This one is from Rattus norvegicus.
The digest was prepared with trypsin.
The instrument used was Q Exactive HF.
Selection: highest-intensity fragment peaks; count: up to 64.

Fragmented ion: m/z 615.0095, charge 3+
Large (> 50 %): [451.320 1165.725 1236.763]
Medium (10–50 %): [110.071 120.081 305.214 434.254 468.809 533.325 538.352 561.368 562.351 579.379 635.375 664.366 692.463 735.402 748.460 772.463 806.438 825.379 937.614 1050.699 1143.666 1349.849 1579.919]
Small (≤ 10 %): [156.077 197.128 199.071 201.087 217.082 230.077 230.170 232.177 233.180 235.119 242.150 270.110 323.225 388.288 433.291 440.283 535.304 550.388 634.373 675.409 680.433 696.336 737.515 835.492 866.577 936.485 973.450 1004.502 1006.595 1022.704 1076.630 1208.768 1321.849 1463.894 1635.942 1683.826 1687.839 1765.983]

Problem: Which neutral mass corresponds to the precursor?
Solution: Multiplying (m/z − 1.00728) by 3 gives a neutral mass of 1842.007 Da.

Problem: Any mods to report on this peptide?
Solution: Yes, it bears a TMTpro tag on the N-terminus and a TMTpro tag on K11.

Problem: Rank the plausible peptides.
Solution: [+304.2071]-EVMAAESELQK[+304.2071], probability 0.99

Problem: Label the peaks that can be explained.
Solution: intact tag (305.214); b_1 (434.254); y_1 (451.320); b_2 (533.325); y_2-H2O (561.368); y_2-NH3 (562.351); y_2 (579.379); b_3 (664.366); y_3 (692.463); b_4 (735.402); b_5 (806.438); b_7-H2O (1004.502)

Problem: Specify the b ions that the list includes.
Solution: b1, b2, b3, b4 and b5.

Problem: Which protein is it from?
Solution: Protein DPCD (Dpcd, Q6AYM4), residues 175 to 185.

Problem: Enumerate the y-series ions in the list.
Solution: y1, y2 and y3.

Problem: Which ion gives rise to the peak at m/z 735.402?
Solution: The signal at m/z 735.402 corresponds to b_4, namely the first 4 residues (EVMA), charge 1+.